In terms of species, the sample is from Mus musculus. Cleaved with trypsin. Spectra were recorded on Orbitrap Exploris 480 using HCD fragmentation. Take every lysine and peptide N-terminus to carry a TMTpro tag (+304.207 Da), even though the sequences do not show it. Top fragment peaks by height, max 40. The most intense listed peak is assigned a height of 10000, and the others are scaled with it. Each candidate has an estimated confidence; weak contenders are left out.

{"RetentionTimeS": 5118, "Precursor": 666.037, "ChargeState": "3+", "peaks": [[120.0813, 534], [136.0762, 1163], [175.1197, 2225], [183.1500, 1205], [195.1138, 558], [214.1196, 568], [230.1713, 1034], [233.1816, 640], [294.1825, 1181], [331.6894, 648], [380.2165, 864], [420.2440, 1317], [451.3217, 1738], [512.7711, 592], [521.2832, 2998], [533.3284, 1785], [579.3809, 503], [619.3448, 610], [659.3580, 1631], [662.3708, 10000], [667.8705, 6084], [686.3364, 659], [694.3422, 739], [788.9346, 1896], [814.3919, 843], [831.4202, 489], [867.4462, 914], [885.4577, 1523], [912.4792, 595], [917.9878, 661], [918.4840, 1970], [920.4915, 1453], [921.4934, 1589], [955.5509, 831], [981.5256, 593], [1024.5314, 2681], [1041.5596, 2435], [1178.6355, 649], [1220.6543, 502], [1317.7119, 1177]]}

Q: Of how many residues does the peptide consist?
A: 15 residues in total.

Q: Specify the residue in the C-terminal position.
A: Arginine (R).

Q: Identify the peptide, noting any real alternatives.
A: DIEPPVPIQGNSNRR
ID confidence: confident

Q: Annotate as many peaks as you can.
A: y1 (175.1197); internal PP (195.1138); internal PPV (294.1825); b1 (420.2440); y9-NH3^2 (512.7711); y9^2 (521.2832); b2 (533.3284); y11^2 (619.3448); y12-NH3^2 (659.3580); b3 (662.3708); y12^2 (667.8705); y6-NH3 (686.3364); y14^2 (788.9346); y7-NH3 (814.3919); y7 (831.4202); b6 (955.5509); y9-NH3 (1024.5314); y9 (1041.5596); y11-NH3 (1220.6543); y12-NH3 (1317.7119)

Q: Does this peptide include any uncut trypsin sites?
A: Uncut after R14; total 1.

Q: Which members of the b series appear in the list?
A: b1, b2, b3 and b6.

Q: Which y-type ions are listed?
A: y1, y7, y9, y11, y12 and y14.